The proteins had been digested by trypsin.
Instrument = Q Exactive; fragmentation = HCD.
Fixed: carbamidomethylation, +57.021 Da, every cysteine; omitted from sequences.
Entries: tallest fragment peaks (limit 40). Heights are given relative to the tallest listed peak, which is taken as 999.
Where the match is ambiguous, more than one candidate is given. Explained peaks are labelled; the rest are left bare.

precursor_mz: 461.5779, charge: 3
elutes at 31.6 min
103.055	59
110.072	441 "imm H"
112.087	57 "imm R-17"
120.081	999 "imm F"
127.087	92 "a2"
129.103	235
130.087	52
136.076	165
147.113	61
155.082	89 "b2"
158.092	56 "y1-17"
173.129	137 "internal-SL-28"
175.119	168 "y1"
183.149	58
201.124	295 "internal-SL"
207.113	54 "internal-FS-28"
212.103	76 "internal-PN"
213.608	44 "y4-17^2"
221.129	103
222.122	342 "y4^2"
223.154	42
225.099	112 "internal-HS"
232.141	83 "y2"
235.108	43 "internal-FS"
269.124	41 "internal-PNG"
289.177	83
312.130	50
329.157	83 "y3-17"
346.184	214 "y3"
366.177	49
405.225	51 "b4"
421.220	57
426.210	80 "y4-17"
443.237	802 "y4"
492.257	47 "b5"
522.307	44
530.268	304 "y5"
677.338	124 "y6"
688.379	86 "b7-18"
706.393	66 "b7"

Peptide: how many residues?
Number of residues: 13.

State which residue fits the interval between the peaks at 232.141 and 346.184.
The gap amounts to 114.043; the matching residue is asparagine (N) at residue mass 114.043.

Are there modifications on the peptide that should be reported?
No, there is none to report.

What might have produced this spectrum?
GPIHSLTFSPNGR
Assignment confidence: very strong

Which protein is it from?
Transcription initiation factor TFIID subunit 5 (TAF5, Q15542), residues 670 to 682.

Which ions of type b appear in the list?
b2, b4, b5 and b7.

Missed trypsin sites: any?
No.

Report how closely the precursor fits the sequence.
With a calculated m/z of 461.5774, the error comes to +1.2 ppm.